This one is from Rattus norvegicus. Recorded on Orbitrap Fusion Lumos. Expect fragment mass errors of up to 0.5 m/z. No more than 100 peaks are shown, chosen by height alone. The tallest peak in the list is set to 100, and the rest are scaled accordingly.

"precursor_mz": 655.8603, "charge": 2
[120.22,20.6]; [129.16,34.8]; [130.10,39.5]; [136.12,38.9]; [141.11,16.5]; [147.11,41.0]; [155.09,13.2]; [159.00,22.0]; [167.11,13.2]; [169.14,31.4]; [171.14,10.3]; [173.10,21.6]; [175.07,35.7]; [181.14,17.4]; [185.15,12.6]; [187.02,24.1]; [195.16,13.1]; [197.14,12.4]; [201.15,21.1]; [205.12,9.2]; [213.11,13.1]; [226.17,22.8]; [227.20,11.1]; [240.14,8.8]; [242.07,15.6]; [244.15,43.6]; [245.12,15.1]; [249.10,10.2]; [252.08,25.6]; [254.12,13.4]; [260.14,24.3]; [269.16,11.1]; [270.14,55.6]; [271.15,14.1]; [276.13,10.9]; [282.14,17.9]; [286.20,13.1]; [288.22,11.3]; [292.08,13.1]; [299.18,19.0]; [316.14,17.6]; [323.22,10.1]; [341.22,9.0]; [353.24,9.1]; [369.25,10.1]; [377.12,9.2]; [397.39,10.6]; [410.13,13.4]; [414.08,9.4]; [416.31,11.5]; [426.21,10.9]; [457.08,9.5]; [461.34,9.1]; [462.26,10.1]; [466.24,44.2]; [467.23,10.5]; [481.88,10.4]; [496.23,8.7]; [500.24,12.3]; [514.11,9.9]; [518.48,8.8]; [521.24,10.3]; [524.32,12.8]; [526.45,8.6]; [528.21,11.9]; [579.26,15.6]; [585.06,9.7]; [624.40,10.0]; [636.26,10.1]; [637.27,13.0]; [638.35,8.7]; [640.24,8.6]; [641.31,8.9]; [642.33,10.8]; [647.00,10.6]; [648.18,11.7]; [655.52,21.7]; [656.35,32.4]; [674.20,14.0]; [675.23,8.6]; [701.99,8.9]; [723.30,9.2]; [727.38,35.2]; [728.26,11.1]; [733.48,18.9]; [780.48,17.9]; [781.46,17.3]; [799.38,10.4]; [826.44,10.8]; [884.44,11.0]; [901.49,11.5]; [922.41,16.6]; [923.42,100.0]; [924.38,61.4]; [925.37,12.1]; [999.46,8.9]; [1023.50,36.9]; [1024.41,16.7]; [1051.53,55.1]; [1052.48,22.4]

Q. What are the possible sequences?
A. [-17.0265]-QGLQNLREEIK - 99%

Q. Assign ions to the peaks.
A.
y1: 147.11
y2: 260.14
y4: 518.48
y5: 674.20
y7: 901.49
b2: 169.14
b3: 282.14
b4: 410.13
b5: 524.32
b6: 637.27
b8: 922.41
b9: 1051.53
y1-H2O: 129.16
a2: 141.11
a3: 254.12
parent-H2O²⁺: 647.00
b9+i: 1052.48